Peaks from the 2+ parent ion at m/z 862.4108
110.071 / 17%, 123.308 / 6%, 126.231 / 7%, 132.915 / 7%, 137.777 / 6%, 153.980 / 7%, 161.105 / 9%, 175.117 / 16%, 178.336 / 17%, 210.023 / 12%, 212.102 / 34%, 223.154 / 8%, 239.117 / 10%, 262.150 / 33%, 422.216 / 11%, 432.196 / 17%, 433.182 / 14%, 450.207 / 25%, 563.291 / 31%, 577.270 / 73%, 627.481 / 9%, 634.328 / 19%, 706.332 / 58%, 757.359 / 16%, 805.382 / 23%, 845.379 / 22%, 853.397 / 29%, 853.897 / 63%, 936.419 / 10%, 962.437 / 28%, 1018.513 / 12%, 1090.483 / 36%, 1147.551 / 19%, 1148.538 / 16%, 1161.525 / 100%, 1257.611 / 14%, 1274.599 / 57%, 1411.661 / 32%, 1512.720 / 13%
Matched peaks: 175.12 [y1+ +R]; 262.15 [y2+ +S]; 577.27 [y4+ +PW[Dioxidation]]; 962.44 [y7+ +QQE]; 1090.48 [y8+ +Q]; 1161.53 [y9+ +A]; 1274.60 [y10+ +L]; 1411.66 [y11+ +H]; 706.33 [y11++]; 1512.72 [y12+ +T]; 805.38 [y13++ +P]; 212.10 [b2+ +NP]; 450.21 [b4+ +TH]; 563.29 [b5+ +L]; 634.33 [b6+ +A]; 1018.51 [b9+ +QQQ]; 1147.55 [b10+ +E]; 432.20 [b4-H2O+]; 433.18 [b4-NH3+]; 422.22 [a4+]; 853.40 [precursor-H2O++]; 853.90 [precursor-NH3++]; 110.07 [immonium H]
Rank 1: NPTHLAQQQEPW[Dioxidation]SR
Match probability: 0.85
Not ruled out: another sequence or form (confidence 0.15)
Molecular formula: C73H110N24O25; Explained intensity: 81%; Backbone bonds with an ion: 11 of 13

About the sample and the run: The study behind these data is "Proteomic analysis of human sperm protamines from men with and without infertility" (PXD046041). The sample under study is from Homo sapiens. Conditions of this sample: material: sperm; extract: acid-extracted protamines, gel bands of protamine 1 and 2. The proteins had been digested by trypsin. Instrument used: Orbitrap Fusion Lumos.